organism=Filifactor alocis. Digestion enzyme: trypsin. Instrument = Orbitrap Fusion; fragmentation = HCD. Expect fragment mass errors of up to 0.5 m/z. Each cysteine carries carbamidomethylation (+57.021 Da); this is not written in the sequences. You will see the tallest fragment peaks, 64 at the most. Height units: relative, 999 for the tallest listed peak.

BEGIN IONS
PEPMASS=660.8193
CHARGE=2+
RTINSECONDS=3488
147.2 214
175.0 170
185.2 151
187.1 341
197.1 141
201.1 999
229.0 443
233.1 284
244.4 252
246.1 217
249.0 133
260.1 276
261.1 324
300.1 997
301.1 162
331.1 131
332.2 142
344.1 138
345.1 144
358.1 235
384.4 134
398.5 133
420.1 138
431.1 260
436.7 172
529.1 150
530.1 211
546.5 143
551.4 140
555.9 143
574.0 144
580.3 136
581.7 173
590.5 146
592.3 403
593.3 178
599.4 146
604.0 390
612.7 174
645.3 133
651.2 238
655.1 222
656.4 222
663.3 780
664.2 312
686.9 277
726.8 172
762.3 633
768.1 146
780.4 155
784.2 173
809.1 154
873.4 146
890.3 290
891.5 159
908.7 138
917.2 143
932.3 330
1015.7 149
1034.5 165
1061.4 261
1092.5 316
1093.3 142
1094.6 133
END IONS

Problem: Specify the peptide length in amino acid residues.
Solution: Peptide length = 12 residues.

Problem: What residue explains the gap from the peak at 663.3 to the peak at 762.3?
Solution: gap=99.0; residue=valine (V); residue mass=99.1

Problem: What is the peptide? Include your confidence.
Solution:
#1 DIAMQVASM[+15.9949]NPK: secure, 99%

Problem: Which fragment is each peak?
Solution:
* 201.1 = a(2)
* 300.1 = b(3)
* 663.3 = y(6)
* 762.3 = y(7)
* 229.0 = b(2)
* 592.3 = y(5)
* 1092.5 = y(10)
* 664.2 = y(6) 13C
* 890.3 = y(8)
* 431.1 = b(4)
* 358.1 = y(3)
* 147.2 = y(1)
* 593.3 = y(5) 13C
* 873.4 = y(8)-NH3
* 1093.3 = y(10) 13C
* 332.2 = y(6)^2
* 645.3 = y(6)-H2O

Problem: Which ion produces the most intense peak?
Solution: The ion observed at m/z 201.1 is a(2). It represents the first 2 residues (DI), charge 1+, minus CO.

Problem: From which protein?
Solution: Elongation factor Ts (tsf, D6GRY0), residues 184 to 195.

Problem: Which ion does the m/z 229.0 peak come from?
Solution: The ion b(2) gives the peak at m/z 229.0; it corresponds to the first 2 residues (DI), charge 1+.